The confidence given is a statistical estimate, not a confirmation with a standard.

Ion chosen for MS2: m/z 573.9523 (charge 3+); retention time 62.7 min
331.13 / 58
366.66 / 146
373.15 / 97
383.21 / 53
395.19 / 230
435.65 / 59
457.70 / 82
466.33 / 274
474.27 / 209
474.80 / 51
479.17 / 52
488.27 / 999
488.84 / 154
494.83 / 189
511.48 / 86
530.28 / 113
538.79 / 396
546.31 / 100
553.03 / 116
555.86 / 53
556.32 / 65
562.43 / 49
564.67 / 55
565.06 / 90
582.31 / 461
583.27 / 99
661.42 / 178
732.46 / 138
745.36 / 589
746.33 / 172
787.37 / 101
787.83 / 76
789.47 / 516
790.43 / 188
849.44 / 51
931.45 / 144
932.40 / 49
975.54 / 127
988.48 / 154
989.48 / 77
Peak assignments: 331.13 y3-NH3+, 373.15 y6++, 395.19 b6++, 466.33 y7++, 488.27 b7++, 494.83 y8++, 530.28 y9++, 546.31 b3+, 582.31 y5+, 583.27 y5+ isotope, 661.42 b4+, 732.46 b5+, 745.36 y6+, 746.33 y6+ isotope, 787.37 b12++, 789.47 b6+, 790.43 b6+ isotope, 931.45 y7+, 932.40 y7+ isotope, 975.54 b7+, 988.48 y8+, 989.48 y8+ isotope
ID: [TMTpro]-AAVDAGWYPHSNQ [99%]
PTMs: a TMTpro tag on the N-terminus
Chemical formula: C71[13C]7H111N19[15N]2O23
Precursor error: +0.8 ppm
Intensity explained: 73%
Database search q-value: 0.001
Protein match: Electron transfer flavoprotein, alpha subunit (KY5_0896c, A0A291Q368)
Neutral mass: 1718.835 Da
Residues whose order the peaks leave open: A1-V3, P9-N12

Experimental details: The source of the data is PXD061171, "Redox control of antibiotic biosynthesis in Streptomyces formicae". Species: Streptomyces formicae. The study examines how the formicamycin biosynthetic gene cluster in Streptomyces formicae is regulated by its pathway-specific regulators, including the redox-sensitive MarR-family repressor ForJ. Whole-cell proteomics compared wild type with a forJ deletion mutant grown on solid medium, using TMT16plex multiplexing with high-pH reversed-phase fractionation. The sample: material: whole-cell biomass; medium: SFM agar; time: 5 days growth. Proteins were digested with trypsin. Mass spectrometer Orbitrap Eclipse, fragmentation CID. Fragment masses are of low resolution, good to about 0.5 m/z.